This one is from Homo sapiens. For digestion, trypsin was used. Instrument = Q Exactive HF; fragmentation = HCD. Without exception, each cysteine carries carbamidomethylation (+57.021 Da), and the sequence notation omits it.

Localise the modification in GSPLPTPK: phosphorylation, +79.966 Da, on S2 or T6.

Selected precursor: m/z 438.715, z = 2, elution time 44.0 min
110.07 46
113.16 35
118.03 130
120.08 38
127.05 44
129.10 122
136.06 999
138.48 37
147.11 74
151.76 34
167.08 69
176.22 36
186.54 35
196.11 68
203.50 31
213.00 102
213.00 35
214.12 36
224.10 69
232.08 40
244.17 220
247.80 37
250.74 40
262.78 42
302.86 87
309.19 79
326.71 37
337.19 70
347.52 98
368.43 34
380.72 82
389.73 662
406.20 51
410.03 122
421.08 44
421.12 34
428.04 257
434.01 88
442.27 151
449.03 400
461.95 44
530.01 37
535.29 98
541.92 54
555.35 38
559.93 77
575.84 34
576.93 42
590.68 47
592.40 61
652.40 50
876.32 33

Agreement with y4 at 442.27, y5 at 555.35 and y6 at 652.40 is found for S2 but not for T6. Result: site S2, GS(ph)PLPTPK.

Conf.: 0.99
Peak labels: 147.11 y1, 244.17 y2, 442.27 y4, 555.35 y5, 652.40 y6, 326.71 y6^2, 129.10 y1-H2O, 127.05 b2-H3PO4, 224.10 b3-H3PO4, 337.19 b4-H3PO4, 535.29 b6-H3PO4, 389.73 precursor-H3PO4^2